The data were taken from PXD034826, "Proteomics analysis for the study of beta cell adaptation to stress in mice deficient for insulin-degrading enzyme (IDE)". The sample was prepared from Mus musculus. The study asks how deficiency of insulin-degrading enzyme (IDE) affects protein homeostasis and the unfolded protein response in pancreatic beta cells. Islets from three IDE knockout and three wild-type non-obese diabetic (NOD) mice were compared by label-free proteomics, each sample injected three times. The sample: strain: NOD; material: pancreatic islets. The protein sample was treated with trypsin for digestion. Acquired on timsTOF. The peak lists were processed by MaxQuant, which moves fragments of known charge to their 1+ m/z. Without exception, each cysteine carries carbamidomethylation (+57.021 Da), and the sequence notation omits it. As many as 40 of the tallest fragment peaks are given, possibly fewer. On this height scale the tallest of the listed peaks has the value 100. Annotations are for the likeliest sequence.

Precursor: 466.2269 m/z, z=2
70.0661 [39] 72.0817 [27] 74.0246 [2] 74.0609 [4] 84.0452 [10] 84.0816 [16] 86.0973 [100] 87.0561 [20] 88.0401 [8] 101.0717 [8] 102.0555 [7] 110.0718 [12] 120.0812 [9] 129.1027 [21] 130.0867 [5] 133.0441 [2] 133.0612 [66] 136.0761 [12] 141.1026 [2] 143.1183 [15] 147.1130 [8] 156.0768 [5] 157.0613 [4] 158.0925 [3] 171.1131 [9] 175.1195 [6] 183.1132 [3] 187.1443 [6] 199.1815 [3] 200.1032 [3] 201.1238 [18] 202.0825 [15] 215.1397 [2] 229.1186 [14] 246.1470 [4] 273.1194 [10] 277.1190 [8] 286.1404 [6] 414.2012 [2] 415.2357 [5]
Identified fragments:
- 133.06: y1+
- 246.15: y2+
- 202.08: b2+
- 273.12: b3+
- 229.12: y2-NH3+
- 143.12: internal GI-CO
- 171.11: internal GI
- 200.10: internal AQ
- 286.14: internal GID
- 414.20: internal QGID
- 84.05: Imm-Q-NH3
- 86.10: Imm-L/I
- 87.06: Imm-N
- 88.04: Imm-D
- 101.07: Imm-Q
Proposed peptides:
  SNAQGIDLN (confidence 95%)
Modifications: none; Elemental formula: C37H62N12O16; Calculated monoisotopic mass: 930.4407 Da; Precursor error: -1.5 ppm; Share of listed intensity explained: 56%; Cleavages seen: 4 of 8; Specificity: one end was not made by the enzyme